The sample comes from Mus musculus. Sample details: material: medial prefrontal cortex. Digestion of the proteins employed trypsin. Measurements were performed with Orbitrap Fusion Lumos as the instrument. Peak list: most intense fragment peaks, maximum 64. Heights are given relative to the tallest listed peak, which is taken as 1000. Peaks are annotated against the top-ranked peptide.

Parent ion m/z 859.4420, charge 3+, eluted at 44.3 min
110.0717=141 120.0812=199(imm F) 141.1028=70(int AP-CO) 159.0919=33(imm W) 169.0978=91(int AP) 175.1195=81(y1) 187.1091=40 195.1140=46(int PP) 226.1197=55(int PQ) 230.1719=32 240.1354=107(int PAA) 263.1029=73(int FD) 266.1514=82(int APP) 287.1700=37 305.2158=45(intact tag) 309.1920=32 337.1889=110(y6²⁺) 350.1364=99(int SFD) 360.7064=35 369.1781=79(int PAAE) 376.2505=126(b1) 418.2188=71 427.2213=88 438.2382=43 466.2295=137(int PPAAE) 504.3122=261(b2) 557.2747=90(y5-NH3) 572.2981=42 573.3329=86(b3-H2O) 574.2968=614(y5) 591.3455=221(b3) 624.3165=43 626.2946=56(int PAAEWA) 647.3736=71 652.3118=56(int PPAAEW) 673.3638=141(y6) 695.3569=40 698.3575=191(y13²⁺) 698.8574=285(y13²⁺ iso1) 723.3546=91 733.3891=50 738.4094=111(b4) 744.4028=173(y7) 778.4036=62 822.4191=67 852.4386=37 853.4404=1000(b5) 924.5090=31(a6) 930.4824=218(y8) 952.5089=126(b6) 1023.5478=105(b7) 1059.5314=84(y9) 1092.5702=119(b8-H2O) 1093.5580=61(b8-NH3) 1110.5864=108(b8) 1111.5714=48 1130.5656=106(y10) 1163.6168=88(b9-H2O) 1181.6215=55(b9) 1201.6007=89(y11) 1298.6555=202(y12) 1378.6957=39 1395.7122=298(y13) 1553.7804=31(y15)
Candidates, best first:
  [TMTpro]-AQSFDVASAPPAAEWAVPQSSR - 99%
Modifications: a TMTpro tag on the N-terminus; Calculated monoisotopic mass: 2575.2992 Da; Error: +1.9 ppm; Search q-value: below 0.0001; Protein: Intersectin-1 (Itsn1, Q9Z0R4); Organism: Mus musculus